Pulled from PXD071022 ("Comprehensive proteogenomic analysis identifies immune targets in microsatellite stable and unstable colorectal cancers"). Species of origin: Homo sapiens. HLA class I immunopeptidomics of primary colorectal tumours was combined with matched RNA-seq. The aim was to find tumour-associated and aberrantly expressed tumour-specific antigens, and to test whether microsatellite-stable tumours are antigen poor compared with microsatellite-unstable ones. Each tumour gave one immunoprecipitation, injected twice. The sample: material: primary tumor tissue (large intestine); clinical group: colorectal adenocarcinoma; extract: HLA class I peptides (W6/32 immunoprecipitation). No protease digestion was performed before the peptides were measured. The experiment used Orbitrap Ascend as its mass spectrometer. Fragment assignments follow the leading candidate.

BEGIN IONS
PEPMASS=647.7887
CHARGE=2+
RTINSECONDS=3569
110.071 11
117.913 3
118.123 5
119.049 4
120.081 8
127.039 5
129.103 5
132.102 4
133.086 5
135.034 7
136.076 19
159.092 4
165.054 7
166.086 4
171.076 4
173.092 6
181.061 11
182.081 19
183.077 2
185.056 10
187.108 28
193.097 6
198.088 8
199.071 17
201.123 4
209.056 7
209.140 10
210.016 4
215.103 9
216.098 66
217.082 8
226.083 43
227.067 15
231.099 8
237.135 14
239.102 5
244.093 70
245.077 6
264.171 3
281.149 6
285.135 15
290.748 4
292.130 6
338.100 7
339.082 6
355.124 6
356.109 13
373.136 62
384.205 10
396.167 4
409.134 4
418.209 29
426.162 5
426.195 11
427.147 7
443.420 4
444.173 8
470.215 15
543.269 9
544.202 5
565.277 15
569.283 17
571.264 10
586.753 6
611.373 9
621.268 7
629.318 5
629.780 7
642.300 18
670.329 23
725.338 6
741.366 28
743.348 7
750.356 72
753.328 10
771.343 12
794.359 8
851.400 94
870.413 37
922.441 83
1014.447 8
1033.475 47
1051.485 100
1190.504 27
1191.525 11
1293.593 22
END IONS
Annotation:
1051.485 → y(9)
851.400 → y(7)
922.441 → y(8)
750.356 → y(6)
244.093 → b(2)
216.098 → a(2)
373.136 → b(3)
1033.475 → y(9)-18
226.083 → b(2)-18
418.209 → y(3)
136.076 → Imm-Y
182.081 → y(1)
227.067 → b(2)-17
285.135 → internal FH
565.277 → y(4)
470.215 → internal GQFH
237.135 → internal HV
356.109 → b(3)-17
110.071 → Imm-H
209.140 → internal HV-28
384.205 → internal FHV
120.081 → Imm-F
444.173 → b(4)
427.147 → b(4)-17
355.124 → b(3)-18
281.149 → y(2)
173.092 → internal AT
426.162 → b(4)-18
Best hit: NEEATGQFHVY - 99%
Modifications: none | Monoisotopic mass: 1293.5626 Da | Neutral mass: 1293.563 Da